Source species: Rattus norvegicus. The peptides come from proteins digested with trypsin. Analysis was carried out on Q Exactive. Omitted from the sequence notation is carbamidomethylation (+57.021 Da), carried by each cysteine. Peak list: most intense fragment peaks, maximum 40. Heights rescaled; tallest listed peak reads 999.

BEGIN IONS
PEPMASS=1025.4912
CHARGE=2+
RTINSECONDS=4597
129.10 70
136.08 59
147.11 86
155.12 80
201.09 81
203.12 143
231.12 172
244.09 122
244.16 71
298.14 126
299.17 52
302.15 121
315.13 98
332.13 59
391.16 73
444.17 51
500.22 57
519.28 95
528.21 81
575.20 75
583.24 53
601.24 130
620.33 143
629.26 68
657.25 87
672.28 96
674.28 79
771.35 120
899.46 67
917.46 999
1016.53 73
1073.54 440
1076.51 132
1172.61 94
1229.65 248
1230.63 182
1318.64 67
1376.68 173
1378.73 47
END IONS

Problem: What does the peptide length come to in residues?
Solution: 20 amino acid residues.

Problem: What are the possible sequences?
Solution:
- VMAENEFGVGVPAETSDAVK (confidence 0.99)

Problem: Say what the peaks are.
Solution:
m/z 129.10: y1-H2O
m/z 147.11: y1
m/z 201.09: internal-AE
m/z 203.12: a2
m/z 231.12: b2
m/z 244.09: internal-EN
m/z 298.14: internal-PAE
m/z 302.15: b3
m/z 315.13: internal-AEN
m/z 332.13: internal-MAE
m/z 391.16: internal-NEF
m/z 444.17: internal-AENE
m/z 519.28: y5
m/z 528.21: b5-NH3
m/z 620.33: y6
m/z 657.25: b6-NH3
m/z 674.28: b6
m/z 899.46: y9-H2O
m/z 917.46: y9
m/z 1016.53: y10
m/z 1073.54: y11
m/z 1172.61: y12
m/z 1229.65: y13
m/z 1376.68: y14

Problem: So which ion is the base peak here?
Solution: Ion y9 is the peak at m/z 917.46: the last 9 residues (PAETSDAVK), charge 1+.

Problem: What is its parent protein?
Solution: Titin (Ttn, A0A8I5ZUN3), residues 24514 to 24533.

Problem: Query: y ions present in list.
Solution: y1, y5, y6, y9, y10, y11, y12, y13 and y14.